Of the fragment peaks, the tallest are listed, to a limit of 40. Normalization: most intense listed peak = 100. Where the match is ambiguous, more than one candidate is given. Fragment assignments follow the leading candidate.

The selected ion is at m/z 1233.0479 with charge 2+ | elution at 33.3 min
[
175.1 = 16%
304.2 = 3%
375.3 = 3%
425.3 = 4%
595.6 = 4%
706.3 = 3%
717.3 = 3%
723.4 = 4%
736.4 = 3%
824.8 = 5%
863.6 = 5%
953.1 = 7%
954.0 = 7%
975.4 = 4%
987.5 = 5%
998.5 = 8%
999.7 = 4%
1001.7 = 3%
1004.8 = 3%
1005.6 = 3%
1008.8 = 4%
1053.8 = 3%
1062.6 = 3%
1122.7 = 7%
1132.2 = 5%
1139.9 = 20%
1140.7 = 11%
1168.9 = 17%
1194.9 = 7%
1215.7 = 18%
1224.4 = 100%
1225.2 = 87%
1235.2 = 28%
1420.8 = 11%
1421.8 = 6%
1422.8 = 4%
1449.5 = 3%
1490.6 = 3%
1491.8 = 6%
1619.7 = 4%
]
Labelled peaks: y1 +R 175.1 | y2 +E 304.2 | y5 +QQY 723.4 | y7 +FK 998.5 | y11 1490.6 | y12 +E 1619.7 | y14^2+ +RE 953.1 | y18^2+ 1168.9 | b6 717.3 | b8 +EE 975.4 | y5-NH3 706.3 | b12-H2O 1449.5 | prec-H2O^2+ 1224.4 | y7 M+1 999.7
Assignment: ESQSEREEFESEFKQQYER
Estimated confidence: 99%
Close rivals: none found
Calculated monoisotopic mass: 2464.0779 Da; Error: +1.4 ppm; Cleavages seen: 9 of 18; Taxon: Homo sapiens; Neutral mass: 2464.081 Da; Order not fixed by the main ion series: S2-E5, F9-E12, F13-K14, Q15-Y17

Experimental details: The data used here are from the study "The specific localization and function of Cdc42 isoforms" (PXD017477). Source species: Homo sapiens. The study asks whether the two splice isoforms of CDC42, the ubiquitous (CDC42u) and the brain isoform (CDC42b), bind different partners. GFP-tagged constitutively active forms of each isoform, and a GFP-only control, were expressed in HEK cells and pulled down with GFP-Trap beads. Co-precipitated proteins were identified by LC-MS/MS with 4 replicates per condition. Recorded for this sample: strain: HEK; material: cell lysate; extract: GFP-Trap immunoprecipitation, on-bead trypsin/LysC digest; time: 2 days after transfection. enzyme=trypsin. Instrument = Orbitrap Fusion; fragmentation = HCD. Fragment tolerance: 0.5 m/z.